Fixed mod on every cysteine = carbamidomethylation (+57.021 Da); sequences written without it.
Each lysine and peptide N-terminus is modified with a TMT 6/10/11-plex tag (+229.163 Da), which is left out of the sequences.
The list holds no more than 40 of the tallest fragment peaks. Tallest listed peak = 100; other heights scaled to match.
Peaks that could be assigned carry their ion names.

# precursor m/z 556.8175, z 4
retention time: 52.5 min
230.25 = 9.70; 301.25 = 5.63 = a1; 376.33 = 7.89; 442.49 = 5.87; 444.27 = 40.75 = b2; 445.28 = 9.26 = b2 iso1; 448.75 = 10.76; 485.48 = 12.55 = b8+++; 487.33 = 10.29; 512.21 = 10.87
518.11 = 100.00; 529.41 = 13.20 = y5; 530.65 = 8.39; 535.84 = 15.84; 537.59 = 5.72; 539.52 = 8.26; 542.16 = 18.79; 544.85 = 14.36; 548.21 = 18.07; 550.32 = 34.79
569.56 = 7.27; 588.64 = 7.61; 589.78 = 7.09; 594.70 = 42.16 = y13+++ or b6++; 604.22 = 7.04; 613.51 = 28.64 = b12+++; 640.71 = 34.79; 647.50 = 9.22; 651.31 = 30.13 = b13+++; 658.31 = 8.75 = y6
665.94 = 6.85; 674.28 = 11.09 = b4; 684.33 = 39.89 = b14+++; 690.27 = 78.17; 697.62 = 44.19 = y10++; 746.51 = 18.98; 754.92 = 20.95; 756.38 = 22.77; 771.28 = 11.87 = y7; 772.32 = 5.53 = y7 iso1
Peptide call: VDDDRKHEIEAAIVR (almost certain, 99%)
Calculated monoisotopic mass: 2223.2377 Da
Matched intensity: 38%
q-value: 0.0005
From protein: Cullin-3 (CUL3, Q13618)
Location: 695-709
Species: Homo sapiens
Observed mass: 2223.241 Da

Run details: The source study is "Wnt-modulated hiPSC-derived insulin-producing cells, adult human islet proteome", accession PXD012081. Sample: Homo sapiens. Recorded for this sample: run type: fraction series; material: hiPSC-derived pancreatic endocrine cells and adult pancreatic islets (mixed in TMT pool); extract: basic pH reversed-phase peptide fraction. Protease: trypsin. Instrument used: Orbitrap Fusion. Fragmentation used: CID. Low-resolution MS/MS; allow 0.5 m/z on fragment masses.